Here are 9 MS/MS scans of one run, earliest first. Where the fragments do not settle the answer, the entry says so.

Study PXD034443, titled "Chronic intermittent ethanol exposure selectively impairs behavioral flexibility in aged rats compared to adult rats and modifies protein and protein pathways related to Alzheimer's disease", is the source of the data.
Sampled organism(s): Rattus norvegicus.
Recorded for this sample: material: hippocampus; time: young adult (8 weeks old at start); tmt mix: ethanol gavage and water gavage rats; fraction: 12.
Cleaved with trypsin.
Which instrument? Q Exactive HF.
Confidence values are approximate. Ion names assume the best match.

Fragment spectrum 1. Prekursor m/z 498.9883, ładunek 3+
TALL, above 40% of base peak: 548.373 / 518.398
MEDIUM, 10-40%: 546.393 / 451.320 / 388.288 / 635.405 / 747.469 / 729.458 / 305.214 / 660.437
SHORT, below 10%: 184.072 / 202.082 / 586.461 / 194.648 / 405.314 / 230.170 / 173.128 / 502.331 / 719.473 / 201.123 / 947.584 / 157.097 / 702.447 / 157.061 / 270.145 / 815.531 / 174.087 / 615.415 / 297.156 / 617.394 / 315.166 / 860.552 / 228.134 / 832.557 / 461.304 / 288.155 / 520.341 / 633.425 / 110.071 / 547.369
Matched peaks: 173.128 = internal-SL-28, 174.087 = internal-NS-28, 184.072 = internal-NS-18, 201.123 = internal-SL, 202.082 = internal-NS, 228.134 = internal-IN, 270.145 = internal-SLS-18, 288.155 = internal-SLS, 297.156 = internal-INS-18, 305.214 = tag ion, 315.166 = internal-INS, 405.314 = a1, 451.320 = y1, 518.398 = a2, 546.393 = b2, 548.373 = y2, 617.394 = y3-18, 635.405 = y3, 660.437 = b3, 719.473 = a4, 729.458 = b4-18, 747.469 = b4, 832.557 = a5, 860.552 = b5, 947.584 = b6
Call: K(tmtpro)INSLSPK(tmtpro)
Confidence: fairly confident, 90%
Modified residues: a TMTpro tag on K1 and a TMTpro tag on K8
Chemical formula: C55[13C]14H121N13[15N]4O18

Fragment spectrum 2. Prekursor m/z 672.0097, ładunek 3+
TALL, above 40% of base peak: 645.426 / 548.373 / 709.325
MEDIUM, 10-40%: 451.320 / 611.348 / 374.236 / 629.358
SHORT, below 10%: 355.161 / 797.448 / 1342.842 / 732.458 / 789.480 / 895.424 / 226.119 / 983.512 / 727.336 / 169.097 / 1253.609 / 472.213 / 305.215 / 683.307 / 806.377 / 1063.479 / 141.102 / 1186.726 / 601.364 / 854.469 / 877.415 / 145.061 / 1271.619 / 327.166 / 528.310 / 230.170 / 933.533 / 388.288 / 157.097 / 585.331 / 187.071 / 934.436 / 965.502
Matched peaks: 141.102 = internal-PA-28, 145.061 = internal-GS, 169.097 = internal-PA, 187.071 = internal-GE, 226.119 = internal-PAG, 305.215 = tag ion, 327.166 = internal-GTPA, 355.161 = internal-PAGE, 451.320 = y1, 472.213 = b1, 528.310 = b3-98, 548.373 = y2, 629.358 = b4-98, 645.426 = y3, 709.325 = b4-18, 727.336 = b4, 732.458 = y4, 789.480 = y5, 797.448 = b6-98, 806.377 = b5-18, 854.469 = b7-98, 877.415 = b6-18, 895.424 = b6, 933.533 = y7, 934.436 = b7-18, 983.512 = b8-98, 1063.479 = b8-18, 1271.619 = b12-98
Call: (tmtpro)-S(ph)PGTPAGEGSGSPPK(tmtpro)
Confidence: confident, 99%
Modified residues: a TMTpro tag on the N-terminus, phosphorylation on S1 and a TMTpro tag on K15
Chemical formula: C71[13C]14H139N18[15N]4O31P

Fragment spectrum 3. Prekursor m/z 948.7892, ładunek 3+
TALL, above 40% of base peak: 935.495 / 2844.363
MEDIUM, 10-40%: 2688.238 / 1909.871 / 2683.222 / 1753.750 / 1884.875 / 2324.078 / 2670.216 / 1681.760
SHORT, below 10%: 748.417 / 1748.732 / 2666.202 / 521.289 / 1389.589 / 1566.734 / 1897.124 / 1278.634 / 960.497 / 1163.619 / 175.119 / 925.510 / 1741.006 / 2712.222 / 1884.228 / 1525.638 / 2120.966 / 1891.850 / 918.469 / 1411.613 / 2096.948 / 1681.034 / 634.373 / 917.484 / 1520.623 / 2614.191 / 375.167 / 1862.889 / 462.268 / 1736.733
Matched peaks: 175.119 = y1, 375.167 = internal-PNY, 462.268 = y4, 521.289 = b2, 634.373 = b3, 748.417 = b4, 917.484 = y8-18, 918.469 = y8-17, 935.495 = y8, 960.497 = b6, 1278.634 = y11, 1566.734 = b12, 1681.760 = b13, 1884.875 = y17, 1891.850 = b15-18, 1909.871 = b15, 2096.948 = y19, 2120.966 = b17, 2324.078 = y21, 2844.363 = prec
Call: (tmtpro)-TDLNPDNLQGGDDLDPNYVLSSR + a sodium ion in place of a proton (+21.982 Da) (site open)
Confidence: tentative, 40%
Next best: none of these - tentative, 60%

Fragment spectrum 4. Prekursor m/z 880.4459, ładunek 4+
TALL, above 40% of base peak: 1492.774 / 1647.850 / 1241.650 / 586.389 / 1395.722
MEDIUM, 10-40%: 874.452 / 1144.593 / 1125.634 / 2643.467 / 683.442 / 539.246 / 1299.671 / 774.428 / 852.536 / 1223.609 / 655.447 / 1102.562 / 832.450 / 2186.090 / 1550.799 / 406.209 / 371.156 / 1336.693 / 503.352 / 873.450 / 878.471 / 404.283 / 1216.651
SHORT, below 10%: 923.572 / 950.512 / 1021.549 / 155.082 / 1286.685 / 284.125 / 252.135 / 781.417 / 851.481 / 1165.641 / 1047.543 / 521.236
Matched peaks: 404.283 = b1, 503.352 = b2, 586.389 = b3-98, 683.442 = b4-98, 774.428 = y8, 781.417 = b4, 878.471 = b5, 1223.609 = y14-17
Call: (tmtpro)-VVT(ph)PPAASDIPADSPAPGPPGPPGSAGPPGPPGPR
Confidence: tentative, 60%
Next best: none of these - tentative, 40%

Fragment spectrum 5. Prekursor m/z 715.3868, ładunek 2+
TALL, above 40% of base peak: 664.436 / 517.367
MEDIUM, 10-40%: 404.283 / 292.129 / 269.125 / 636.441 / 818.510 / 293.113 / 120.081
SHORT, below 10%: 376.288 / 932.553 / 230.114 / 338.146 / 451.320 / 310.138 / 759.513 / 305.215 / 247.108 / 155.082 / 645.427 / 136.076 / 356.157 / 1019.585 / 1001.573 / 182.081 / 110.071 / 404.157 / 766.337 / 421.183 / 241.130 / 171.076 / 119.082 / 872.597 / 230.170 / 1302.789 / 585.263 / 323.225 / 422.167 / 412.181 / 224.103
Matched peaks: 120.081 = imm F, 136.076 = imm Y, 155.082 = internal-PG, 182.081 = y1, 230.114 = internal-TQ, 269.125 = internal-PGN, 292.129 = y2-18, 293.113 = y2-17, 305.215 = tag ion, 310.138 = y2, 356.157 = internal-PGNS, 376.288 = a1, 404.283 = b1, 517.367 = b2, 585.263 = internal-PGNSTQ, 636.441 = a3, 664.436 = b3, 766.337 = y7, 818.510 = b5, 932.553 = b6, 1001.573 = b7-18, 1019.585 = b7
Call: (tmtpro)-VLFPGNSTQY
Confidence: confident, 99%
Modified residues: a TMTpro tag on the N-terminus
Chemical formula: C60[13C]7H101N13[15N]2O19
Cleavage: one end was not made by the enzyme

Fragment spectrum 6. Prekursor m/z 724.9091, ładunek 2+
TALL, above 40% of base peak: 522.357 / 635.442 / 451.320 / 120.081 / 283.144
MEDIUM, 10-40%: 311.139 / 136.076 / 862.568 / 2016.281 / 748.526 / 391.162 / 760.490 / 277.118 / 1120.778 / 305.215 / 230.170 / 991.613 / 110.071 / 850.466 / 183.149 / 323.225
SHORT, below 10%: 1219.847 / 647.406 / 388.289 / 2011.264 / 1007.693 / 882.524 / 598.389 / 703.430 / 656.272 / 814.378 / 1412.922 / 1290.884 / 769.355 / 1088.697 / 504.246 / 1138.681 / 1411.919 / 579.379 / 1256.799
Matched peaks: 120.081 = imm F, 136.076 = imm Y, 277.118 = internal-FE, 283.144 = a2, 305.215 = tag ion, 311.139 = b2, 391.162 = internal-FEN, 451.320 = y1, 504.246 = internal-FENL, 522.357 = y2, 635.442 = y3, 748.526 = y4, 814.378 = b6, 862.568 = y5, 991.613 = y6, 1138.681 = y7
Call: FYFENLLAK(tmtpro)
Confidence: confident, 99%
Modified residues: a TMTpro tag on K9
Chemical formula: C65[13C]7H106N12[15N]2O17

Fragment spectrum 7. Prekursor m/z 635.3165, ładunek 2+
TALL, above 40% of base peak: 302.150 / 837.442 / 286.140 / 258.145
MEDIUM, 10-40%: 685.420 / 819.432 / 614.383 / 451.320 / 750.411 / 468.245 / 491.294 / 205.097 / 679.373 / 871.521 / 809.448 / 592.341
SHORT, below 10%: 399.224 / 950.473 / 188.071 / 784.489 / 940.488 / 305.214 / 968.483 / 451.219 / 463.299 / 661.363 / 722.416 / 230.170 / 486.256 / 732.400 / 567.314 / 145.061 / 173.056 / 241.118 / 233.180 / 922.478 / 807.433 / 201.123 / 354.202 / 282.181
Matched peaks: 205.097 = y1, 302.150 = y2, 305.214 = tag ion, 463.299 = a1, 491.294 = b1, 592.341 = b2, 661.363 = b3-18, 679.373 = b3, 722.416 = a4, 732.400 = b4-18, 750.411 = b4, 809.448 = a5, 819.432 = b5-18, 837.442 = b5, 940.488 = a6, 950.473 = b6-18, 968.483 = b6
Call: (tmtpro)-WTSASMPW
Confidence: confident, 99%
Modified residues: a TMTpro tag on the N-terminus
Chemical formula: C53[13C]7H85N11[15N]2O15S
Cleavage: one end was not made by the enzyme

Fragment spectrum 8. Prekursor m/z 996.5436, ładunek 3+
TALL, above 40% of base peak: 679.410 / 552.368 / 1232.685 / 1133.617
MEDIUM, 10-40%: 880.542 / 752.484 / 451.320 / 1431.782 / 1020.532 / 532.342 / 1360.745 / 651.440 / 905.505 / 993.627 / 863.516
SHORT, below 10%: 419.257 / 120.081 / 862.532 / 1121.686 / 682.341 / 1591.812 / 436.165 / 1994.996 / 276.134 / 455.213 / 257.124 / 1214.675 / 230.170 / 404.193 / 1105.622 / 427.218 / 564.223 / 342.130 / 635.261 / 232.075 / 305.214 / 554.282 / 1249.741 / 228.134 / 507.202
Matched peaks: 120.081 = imm F, 228.134 = internal-VQ, 232.075 = internal-AC(cam), 257.124 = internal-QQ, 276.134 = internal-FQ, 305.214 = tag ion, 342.130 = internal-PEN(deam), 404.193 = internal-FQQ, 419.257 = b1, 436.165 = internal-C(cam)FQ, 451.320 = y1, 455.213 = internal-PEN(deam)L, 507.202 = internal-QAC(cam)F, 532.342 = b2, 552.368 = y2, 554.282 = internal-PEN(deam)LV, 564.223 = internal-C(cam)FQQ, 651.440 = y3, 679.410 = b3, 682.341 = internal-PEN(deam)LVQ, 752.484 = y4, 862.532 = y5-18, 863.516 = y5-17, 880.542 = y5, 905.505 = b5, 993.627 = y6, 1020.532 = b6, 1105.622 = a7, 1121.686 = y7, 1133.617 = b7, 1214.675 = b8-18, 1232.685 = b8, 1249.741 = y8, 1360.745 = b9, 1431.782 = b10, 1591.812 = b11, 1994.996 = b14
Call: (tmtpro)-NLFPEN(deam)LVQAC(cam)FQQIQTVTK(tmtpro)
Confidence: confident, 99%
Modified residues: a TMTpro tag on the N-terminus, deamidation on N6, carbamidomethylation on C11 and a TMTpro tag on K20
Chemical formula: C122[13C]14H217N29[15N]4O39S

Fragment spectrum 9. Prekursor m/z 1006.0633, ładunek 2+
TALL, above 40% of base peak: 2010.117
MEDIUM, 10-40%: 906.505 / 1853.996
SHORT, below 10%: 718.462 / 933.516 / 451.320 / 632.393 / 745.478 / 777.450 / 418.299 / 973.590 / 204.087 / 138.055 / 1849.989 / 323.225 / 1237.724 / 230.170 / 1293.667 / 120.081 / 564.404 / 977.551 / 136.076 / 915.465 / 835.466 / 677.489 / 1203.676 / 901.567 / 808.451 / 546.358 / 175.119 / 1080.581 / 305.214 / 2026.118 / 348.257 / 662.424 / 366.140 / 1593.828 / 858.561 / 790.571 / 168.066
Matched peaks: 120.081 = imm F, 175.119 = y1, 305.214 = tag ion, 418.299 = b1, 546.358 = b2, 718.462 = y6, 808.451 = b4, 1203.676 = y11, 1293.667 = b9, 1593.828 = y14
Call: (tmtpro)-LQFDVSSPN(deam)GILLFR
Confidence: leaning, 70%
Next best: none of these - doubtful, 30%